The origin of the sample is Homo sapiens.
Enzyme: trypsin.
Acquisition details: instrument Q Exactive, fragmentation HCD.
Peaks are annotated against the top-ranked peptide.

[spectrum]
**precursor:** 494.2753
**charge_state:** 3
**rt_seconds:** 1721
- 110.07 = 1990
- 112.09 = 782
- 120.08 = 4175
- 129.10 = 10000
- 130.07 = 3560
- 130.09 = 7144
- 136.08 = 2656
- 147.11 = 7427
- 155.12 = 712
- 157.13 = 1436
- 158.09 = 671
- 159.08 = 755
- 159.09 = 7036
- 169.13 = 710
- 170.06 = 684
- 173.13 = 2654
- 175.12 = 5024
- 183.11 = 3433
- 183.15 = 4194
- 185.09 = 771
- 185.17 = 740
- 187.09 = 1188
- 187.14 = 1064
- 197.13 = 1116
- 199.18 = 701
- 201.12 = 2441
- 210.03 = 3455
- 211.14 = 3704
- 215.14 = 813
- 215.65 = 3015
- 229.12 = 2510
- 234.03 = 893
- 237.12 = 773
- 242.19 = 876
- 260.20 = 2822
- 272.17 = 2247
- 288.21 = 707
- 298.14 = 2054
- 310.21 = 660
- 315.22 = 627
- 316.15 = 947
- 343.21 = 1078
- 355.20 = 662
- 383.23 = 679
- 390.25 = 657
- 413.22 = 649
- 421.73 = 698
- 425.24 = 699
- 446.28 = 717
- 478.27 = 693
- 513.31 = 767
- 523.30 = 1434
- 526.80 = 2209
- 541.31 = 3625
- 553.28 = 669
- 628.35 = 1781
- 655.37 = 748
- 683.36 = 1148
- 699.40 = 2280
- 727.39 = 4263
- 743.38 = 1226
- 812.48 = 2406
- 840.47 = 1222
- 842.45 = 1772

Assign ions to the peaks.
175.12 is y1 +R | 390.25 is y3 +SK | 628.35 is y5 +TH | 743.38 is y6 +D | 842.45 is y7 +V | 421.73 is y7++ | 478.27 is y8++ +L | 526.80 is y9++ +P | 229.12 is b2 +LD | 316.15 is b3 +S | 158.09 is y1-NH3 | 413.22 is y7-NH3++ | 298.14 is b3-H2O | 201.12 is a2 | 110.07 is imm. H | 112.09 is imm. R-NH3

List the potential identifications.
  LDSLPLVDTHSKR [near certain]

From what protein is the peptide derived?
Vimentin (VIM, P08670), residues 428 to 440.

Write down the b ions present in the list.
b2 and b3.

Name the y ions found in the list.
y1, y3, y5, y6, y7, y8 and y9.